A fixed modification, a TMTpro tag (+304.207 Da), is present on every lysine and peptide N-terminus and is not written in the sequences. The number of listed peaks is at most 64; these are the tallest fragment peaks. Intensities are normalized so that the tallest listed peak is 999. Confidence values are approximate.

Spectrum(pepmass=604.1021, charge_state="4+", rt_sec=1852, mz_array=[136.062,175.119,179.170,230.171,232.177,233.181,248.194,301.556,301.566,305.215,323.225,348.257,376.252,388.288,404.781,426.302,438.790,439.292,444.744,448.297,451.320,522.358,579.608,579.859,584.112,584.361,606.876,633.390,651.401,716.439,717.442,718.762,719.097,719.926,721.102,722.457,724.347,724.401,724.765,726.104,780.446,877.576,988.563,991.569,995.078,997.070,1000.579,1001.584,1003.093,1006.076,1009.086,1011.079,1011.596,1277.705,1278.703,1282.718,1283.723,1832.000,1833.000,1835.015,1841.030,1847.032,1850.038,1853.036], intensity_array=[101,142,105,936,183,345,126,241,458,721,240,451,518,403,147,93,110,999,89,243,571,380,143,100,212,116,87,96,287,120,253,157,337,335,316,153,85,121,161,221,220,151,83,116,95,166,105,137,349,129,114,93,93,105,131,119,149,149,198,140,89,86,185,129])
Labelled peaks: 451.32 y1 +K; 522.36 y2 +A; 651.40 y3 +E; 780.45 y4 +E; 606.88 y5++ +K; 719.93 y7++ +PE; 376.25 b1 +A; 404.78 b2++ +K; 633.39 y3-H2O; 877.58 b3-H3PO4; 439.29 b3-H3PO4++; 348.26 a1; 579.61 p-H3PO4++++; 305.22 tag ion; 579.86 p-H3PO4++++ iso1
Candidates: {"AKS[+79.9663]PEKEEAK": "high"}
Monoisotopic mass: 2412.3772 Da
Explained intensity: 37%
From protein: Neurofilament heavy polypeptide (Nefh, P19246)
Protein positions: 865-874
Protein's organism: Mus musculus

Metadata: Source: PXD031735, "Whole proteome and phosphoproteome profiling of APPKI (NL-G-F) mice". Sample organism: Mus musculus. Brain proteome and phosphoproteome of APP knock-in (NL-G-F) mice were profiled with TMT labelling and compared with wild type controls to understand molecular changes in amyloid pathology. The sample: material: brain. Proteolytic enzyme: trypsin. The spectra come from Q Exactive HF, and fragmentation was by HCD.